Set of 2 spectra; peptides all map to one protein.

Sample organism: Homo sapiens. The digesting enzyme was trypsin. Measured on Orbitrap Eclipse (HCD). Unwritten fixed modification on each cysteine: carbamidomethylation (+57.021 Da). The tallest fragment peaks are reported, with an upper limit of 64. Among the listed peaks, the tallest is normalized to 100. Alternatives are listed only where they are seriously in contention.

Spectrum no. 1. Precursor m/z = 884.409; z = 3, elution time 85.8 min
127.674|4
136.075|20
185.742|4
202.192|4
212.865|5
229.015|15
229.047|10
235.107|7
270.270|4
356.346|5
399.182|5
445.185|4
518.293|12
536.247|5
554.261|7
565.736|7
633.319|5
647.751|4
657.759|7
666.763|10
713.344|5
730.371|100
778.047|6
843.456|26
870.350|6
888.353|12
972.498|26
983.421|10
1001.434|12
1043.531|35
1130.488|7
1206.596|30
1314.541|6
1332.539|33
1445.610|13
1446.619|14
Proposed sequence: SHLSESCSIESDIYAEIPDETLR
Probability: 99%
Explained peaks: 136.075 -> immonium Y | 235.107 -> internal-YA | 518.293 -> y4 | 536.247 -> b5-H2O | 554.261 -> b5 | 565.736 -> b10^2 | 633.319 -> y5 | 657.759 -> b12-H2O^2 | 666.763 -> b12^2 | 713.344 -> y6-NH3 | 730.371 -> y6 | 843.456 -> y7 | 870.350 -> b8-H2O | 888.353 -> b8 | 972.498 -> y8 | 983.421 -> b9-H2O | 1001.434 -> b9 | 1043.531 -> y9 | 1130.488 -> b10 | 1206.596 -> y10 | 1314.541 -> b12-H2O | 1332.539 -> b12 | 1445.610 -> b13 | 1446.619 -> b13 isotope

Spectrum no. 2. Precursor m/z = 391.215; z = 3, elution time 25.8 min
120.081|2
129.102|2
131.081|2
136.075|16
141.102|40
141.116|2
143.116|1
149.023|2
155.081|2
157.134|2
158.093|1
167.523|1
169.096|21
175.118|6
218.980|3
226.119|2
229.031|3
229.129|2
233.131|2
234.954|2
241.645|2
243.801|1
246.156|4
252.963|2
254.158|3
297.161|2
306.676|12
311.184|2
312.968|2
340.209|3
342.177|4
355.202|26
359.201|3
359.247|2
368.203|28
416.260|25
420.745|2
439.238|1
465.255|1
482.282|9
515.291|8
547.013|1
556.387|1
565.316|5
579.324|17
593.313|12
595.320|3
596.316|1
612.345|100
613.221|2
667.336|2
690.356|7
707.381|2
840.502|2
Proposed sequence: RPGGPQYGIAR
Probability: 99%
Explained peaks: 136.075 -> immonium Y | 158.093 -> y1-NH3 | 175.118 -> y1 | 229.129 -> y2-NH3 | 233.131 -> b5^2 | 246.156 -> y2 | 254.158 -> b2 | 297.161 -> b6^2 | 311.184 -> b3 | 340.209 -> a4 | 368.203 -> b4 | 416.260 -> y4 | 465.255 -> b5 | 565.316 -> a6 | 579.324 -> y5 | 593.313 -> b6 | 690.356 -> y6-NH3 | 707.381 -> y6

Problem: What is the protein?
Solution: Protein-tyrosine kinase 2-beta (PTK2B, Q14289).

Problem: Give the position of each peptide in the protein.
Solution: SHLSESCSIESDIYAEIPDETLR (389-411), RPGGPQYGIAR (412-422).

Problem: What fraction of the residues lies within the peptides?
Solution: They cover 34 of 1009 residues (3%).